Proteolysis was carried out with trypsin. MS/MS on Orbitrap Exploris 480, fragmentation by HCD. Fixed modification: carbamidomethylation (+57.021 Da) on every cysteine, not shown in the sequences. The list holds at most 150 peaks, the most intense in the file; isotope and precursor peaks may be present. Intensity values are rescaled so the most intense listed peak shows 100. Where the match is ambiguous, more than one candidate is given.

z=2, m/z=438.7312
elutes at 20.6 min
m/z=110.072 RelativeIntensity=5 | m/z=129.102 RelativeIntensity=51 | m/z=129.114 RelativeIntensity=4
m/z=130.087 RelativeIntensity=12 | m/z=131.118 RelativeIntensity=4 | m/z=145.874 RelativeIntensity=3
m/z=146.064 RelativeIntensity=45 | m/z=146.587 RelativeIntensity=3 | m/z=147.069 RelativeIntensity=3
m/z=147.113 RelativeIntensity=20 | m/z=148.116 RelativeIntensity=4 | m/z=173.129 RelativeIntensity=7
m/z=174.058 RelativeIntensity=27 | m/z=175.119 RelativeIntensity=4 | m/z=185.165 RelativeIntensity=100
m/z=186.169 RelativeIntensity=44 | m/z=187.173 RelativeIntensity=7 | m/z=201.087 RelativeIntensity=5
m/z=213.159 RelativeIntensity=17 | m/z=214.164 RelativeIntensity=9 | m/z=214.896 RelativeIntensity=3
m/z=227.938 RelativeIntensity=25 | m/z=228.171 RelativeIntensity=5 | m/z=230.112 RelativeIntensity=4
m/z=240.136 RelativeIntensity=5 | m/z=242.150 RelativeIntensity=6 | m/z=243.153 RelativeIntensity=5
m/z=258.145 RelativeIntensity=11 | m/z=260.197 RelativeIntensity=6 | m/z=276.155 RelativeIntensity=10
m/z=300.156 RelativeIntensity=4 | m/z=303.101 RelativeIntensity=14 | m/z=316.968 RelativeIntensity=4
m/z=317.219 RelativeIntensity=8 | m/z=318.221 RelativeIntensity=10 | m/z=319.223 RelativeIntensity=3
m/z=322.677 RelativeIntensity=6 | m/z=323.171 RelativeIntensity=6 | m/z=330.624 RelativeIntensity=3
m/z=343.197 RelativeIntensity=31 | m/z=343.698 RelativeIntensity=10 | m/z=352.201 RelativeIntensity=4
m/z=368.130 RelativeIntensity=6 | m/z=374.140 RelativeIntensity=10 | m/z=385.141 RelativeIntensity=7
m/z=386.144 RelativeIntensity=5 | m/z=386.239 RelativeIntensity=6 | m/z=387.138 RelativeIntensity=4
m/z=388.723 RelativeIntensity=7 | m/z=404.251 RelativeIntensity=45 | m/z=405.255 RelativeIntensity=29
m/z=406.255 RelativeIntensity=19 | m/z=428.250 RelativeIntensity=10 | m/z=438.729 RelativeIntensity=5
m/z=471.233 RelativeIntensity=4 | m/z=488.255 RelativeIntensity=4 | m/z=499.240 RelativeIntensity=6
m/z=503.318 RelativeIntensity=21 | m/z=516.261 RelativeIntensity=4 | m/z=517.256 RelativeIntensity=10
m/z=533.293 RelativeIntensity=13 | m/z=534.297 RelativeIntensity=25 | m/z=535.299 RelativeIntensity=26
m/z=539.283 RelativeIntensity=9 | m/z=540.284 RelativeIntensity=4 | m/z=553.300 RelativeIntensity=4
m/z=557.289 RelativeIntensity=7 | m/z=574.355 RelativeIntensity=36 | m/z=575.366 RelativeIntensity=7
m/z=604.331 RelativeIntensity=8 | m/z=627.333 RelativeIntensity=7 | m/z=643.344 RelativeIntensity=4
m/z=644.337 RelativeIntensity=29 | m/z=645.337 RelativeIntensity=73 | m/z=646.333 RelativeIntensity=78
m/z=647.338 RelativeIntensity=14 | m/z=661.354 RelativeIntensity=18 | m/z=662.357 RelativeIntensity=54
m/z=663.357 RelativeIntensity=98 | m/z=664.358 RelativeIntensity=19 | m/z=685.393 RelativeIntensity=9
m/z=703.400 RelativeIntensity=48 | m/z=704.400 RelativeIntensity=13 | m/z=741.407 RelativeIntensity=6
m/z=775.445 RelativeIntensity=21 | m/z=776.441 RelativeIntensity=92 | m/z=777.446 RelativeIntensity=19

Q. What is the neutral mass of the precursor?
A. M = (m/z − 1.00728) × 2 = 875.448 Da.

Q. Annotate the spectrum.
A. 147.113: y(1) | 276.155: y(2) | 404.251: y(3) | 503.318: y(4) | 574.355: y(5) | 703.400: y(6) | 352.201: y(6)(2+) | 174.058: b(1) | 303.101: b(2) | 374.140: b(3) | 129.102: y(1)-H2O | 130.087: y(1)-NH3 | 258.145: y(2)-H2O | 386.239: y(3)-H2O | 685.393: y(6)-H2O | 343.197: y(6)-H2O(2+) | 146.064: a(1) | 438.729: precursor(2+) | 300.156: int. EAV | 428.250: int. EAVK | 147.069: a(1) iso1 | 148.116: y(1) iso1 | 343.698: y(6)-H2O(2+) iso1 | 704.400: y(6) iso1

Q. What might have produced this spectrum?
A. [Acetyl]-MEAVKEK [almost certain, 99%]

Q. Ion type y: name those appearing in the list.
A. y1, y2, y3, y4, y5 and y6.

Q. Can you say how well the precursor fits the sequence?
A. The calculated value is m/z 438.7284, and the resulting error is +6.4 ppm.

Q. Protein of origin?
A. Large ribosomal subunit protein uL30 (RPL7, G5B5T8, Heterocephalus glaber), residues 1 to 7.